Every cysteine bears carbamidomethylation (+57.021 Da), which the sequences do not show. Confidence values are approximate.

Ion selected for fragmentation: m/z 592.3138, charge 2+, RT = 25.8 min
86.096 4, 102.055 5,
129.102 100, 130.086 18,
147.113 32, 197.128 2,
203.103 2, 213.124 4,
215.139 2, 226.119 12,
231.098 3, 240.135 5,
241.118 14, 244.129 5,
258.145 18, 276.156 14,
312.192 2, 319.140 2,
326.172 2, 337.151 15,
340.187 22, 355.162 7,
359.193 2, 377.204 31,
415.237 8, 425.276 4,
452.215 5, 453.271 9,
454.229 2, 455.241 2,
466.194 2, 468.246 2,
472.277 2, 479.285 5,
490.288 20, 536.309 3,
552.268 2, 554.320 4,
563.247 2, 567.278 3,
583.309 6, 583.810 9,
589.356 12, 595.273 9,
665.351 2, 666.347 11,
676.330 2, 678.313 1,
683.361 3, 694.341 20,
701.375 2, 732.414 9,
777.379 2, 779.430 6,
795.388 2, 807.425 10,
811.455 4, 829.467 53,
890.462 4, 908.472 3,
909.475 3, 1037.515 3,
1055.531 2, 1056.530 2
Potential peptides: none found
Precursor neutral mass: 1182.613 Da

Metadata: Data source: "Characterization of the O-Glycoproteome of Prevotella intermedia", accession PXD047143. Biological source: Prevotella intermedia ATCC 25611 = DSM 20706. Digest: trypsin. Instrument for these spectra: Orbitrap Fusion Lumos.